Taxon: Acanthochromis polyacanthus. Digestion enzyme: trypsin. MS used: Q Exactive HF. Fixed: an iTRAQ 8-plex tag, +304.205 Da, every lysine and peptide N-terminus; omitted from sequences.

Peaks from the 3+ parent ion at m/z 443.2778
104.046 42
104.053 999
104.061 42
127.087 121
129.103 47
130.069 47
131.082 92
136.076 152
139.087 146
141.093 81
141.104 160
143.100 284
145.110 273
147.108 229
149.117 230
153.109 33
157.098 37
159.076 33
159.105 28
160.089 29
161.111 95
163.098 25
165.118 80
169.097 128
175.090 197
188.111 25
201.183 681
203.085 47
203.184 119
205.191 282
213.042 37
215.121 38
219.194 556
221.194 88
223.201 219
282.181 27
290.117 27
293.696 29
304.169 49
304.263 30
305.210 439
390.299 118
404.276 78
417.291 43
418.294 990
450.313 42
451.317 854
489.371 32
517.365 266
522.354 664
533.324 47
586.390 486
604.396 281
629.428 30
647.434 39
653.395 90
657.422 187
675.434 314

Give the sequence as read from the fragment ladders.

The precursor appears at m/z 443.2778 with charge 3+; its neutral mass is 1326.812 Da.

y ions read from the C-terminal end; the starting point is water plus a proton (19.018):
y1 451.317: +432.299 = K(+304.21)
y2 522.354: +71.037 = A
y3 653.395: +131.041 = M
From the final y ion to the full peptide (MH+): 674.42 = an unresolved gap

b fragments, read from the N-terminus, starting with one proton (1.007):
b1 418.294: +417.287 = L/I with the terminal +304.21
b2 517.365: +99.071 = V
b3 604.396: +87.031 = S
b4 675.434: +71.038 = A
Final b -> MH+ less water: 634.37 = an unresolved gap

Peptide match LVSAMAK; calc. mass 1326.815 Da. Caveat: nothing in these steps tells L from I.

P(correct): 99%
Peak labels: 451.317 y1; 522.354 y2; 653.395 y3; 418.294 b1; 517.365 b2; 604.396 b3; 675.434 b4; 586.390 b3-H2O; 657.422 b4-H2O; 390.299 a1; 489.371 a2; 647.434 a4; 131.082 internal SA-CO; 159.076 internal SA; 175.090 internal AM-CO; 203.085 internal AM; 290.117 internal SAM; 104.053 imm. M; 305.210 cleaved tag